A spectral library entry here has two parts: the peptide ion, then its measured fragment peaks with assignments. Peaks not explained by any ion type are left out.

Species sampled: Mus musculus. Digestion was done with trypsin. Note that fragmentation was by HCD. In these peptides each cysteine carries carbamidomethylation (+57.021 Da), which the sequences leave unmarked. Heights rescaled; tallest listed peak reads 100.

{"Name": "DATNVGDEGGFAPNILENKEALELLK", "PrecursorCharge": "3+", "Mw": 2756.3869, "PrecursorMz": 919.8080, "masses": [120.081, 129.102, 130.086, 147.113, 159.077, 186.124, 187.072, 198.088, 212.104, 214.119, 216.099, 260.198, 262.120, 270.110, 288.121, 325.188, 373.282, 384.155, 402.165, 483.223, 484.204, 501.231, 812.474, 815.495, 847.997, 1057.620, 1186.660, 1299.744, 1623.948], "heights": [52, 33, 21, 34, 82, 46, 100, 32, 82, 25, 97, 41, 23, 89, 43, 59, 31, 85, 53, 24, 25, 77, 79, 20, 20, 23, 36, 34, 28], "ann": ["immonium F", "y(1)-H2O", "y(1)-NH3", "y(1)", "a(2)", "NV-CO internal", "b(2)", "TN-H2O internal", "PN internal", "NV internal", "TN internal", "y(2)", "GGF internal", "b(3)-H2O", "b(3)", "PNI internal", "y(3)", "b(4)-H2O", "b(4)", "b(5)-H2O", "b(5)-NH3", "b(5)", "y(14)^2", "y(7)", "y(15)^2", "y(9)", "y(10)", "y(11)", "y(14)"]}
Confidence: confident